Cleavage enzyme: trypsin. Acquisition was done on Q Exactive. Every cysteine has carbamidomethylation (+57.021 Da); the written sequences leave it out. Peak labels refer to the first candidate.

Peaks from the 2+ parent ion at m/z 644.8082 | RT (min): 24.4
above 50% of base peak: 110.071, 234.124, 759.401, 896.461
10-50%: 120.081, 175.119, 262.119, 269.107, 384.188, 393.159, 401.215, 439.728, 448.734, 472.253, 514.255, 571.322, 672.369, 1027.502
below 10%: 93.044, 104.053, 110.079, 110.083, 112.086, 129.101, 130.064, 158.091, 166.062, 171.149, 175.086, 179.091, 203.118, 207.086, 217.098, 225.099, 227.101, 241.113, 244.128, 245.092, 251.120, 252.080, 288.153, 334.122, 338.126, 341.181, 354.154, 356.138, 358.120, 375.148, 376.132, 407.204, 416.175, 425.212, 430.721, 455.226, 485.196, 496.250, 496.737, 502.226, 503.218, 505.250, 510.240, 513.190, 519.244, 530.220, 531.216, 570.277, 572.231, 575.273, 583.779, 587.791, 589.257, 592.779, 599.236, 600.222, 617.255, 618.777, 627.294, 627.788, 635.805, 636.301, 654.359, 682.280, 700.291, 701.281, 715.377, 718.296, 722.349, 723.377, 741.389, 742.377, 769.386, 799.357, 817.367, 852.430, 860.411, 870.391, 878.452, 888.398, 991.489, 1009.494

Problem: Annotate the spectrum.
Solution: 175.119 y1 +R, 401.215 y3 +PE, 472.253 y4 +A, 571.322 y5 +V, 672.369 y6 +T, 759.401 y7 +S, 896.461 y8 +H, 448.734 y8^2, 1027.502 y9 +M, 514.255 y9^2, 587.791 y10^2 +F, 262.119 b2 +NF, 393.159 b3 +M, 530.220 b4 +H, 617.255 b5 +S, 718.296 b6 +T, 817.367 b7 +V, 888.398 b8 +A, 158.091 y1-17, 384.188 y3-17, 455.226 y4-17, 654.359 y6-18, 741.389 y7-18, 742.377 y7-17, 878.452 y8-18, 439.728 y8-18^2, 1009.494 y9-18, 505.250 y9-18^2, 245.092 b2-17, 375.148 b3-18, 376.132 b3-17, 513.190 b4-17, 599.236 b5-18, 600.222 b5-17, 700.291 b6-18, 799.357 b7-18, 870.391 b8-18, 234.124 a2, 502.226 a4, 589.257 a5, 860.411 a8, 635.805 p-18^2, 636.301 p-17^2, 207.086 int HS-18, 225.099 int HS, 227.101 int PE, 241.113 int MH-28, 269.107 int MH, 356.138 int MHS, 416.175 int FMH, 425.212 int HSTV, 104.053 imm M, 110.071 imm H, 112.086 imm R-17, 120.081 imm F

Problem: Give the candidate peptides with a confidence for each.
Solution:
1. NFMHSTVAPER [0.99]

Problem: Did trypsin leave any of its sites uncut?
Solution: Missed sites: 0.

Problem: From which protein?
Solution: Dehydrogenase FUB6 (FUG_LOCUS211466, A0A2H3GU77, Gibberella zeae), residues 59 to 69.

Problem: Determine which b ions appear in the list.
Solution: b2, b3, b4, b5, b6, b7 and b8.

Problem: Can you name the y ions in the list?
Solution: y1, y3, y4, y5, y6, y7, y8, y9 and y10.